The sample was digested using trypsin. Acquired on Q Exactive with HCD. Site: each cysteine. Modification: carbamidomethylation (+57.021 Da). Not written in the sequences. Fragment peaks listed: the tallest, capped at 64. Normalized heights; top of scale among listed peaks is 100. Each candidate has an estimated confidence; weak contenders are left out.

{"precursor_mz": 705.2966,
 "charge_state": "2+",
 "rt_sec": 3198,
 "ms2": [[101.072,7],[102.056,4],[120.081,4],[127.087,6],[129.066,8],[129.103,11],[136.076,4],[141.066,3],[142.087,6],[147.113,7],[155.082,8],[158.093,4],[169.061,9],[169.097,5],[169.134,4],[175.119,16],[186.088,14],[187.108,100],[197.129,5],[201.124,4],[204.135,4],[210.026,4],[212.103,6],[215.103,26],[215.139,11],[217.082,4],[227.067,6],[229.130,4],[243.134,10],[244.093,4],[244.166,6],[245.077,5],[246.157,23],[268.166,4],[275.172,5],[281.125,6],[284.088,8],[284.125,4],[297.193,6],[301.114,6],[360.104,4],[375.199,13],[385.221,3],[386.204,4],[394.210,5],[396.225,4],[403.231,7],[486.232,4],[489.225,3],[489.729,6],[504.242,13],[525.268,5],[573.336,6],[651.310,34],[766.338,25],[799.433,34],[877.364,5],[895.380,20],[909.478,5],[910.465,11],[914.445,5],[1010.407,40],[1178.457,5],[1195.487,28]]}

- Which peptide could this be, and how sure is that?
  DVGQDEDFEEAR (99%)

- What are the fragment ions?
  y1 175.119, y2 246.157, y3 375.199, y4 504.242, y5 651.310, y6 766.338, y7 895.380, y8 1010.407, y10 1195.487, b2 215.103, y1-NH3 158.093, y2-NH3 229.130, y4-H2O 486.232, y7-H2O 877.364, y10-NH3 1178.457, a2 187.108, int. GQ 186.088, int. DE-CO 217.082, int. DE-H2O 227.067, int. QD 244.093, int. DE 245.077, int. GQD 301.114, int. DED 360.104, imm Q 101.072, imm E 102.056, imm F 120.081